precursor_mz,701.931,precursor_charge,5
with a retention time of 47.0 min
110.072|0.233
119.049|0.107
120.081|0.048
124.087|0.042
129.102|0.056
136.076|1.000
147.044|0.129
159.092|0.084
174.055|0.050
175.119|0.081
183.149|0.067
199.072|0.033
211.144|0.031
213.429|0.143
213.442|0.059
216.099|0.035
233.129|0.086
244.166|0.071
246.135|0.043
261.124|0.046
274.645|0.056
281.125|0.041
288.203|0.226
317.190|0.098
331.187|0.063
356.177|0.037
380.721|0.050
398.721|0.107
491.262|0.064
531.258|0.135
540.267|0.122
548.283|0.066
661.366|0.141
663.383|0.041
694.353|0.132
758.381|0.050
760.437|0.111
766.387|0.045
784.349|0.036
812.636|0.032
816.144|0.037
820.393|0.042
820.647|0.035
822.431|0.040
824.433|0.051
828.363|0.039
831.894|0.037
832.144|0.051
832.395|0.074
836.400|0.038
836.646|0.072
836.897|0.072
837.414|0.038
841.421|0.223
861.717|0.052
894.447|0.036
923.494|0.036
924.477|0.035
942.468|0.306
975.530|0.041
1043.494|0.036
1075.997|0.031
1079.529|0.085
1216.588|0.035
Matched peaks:
175.119	y1 +R
288.203	y2 +L
694.353	y5 +YNE
841.421	y6 +F
942.468	y7 +T
1079.529	y8 +H
540.267	y8 2+
1216.588	y9 +H
758.381	y11 2+ +IW
822.431	y12 2+ +K
861.717	y19 3+
261.124	b2 +YP
923.494	b8
531.258	y8-H2O 2+
1043.494	b17-H2O 2+
233.129	a2
183.149	internal PI-CO
211.144	internal PI
216.099	internal TN
110.072	H immonium
120.081	F immonium
136.076	Y immonium
159.092	W immonium
Assignment: YPIEHGIITNW(+31.99)DDM(+15.99)EKIWHHTFYNELR
Match confidence: 35%
Observed mass: 3504.619 Da

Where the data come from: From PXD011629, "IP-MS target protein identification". Experimental condition: material: SDS-PAGE gel band of immunoprecipitate; treatment: immunoprecipitation with monoclonal antibody; extract: antibody pull-down, in-gel digest. enzyme=trypsin. These are HCD spectra.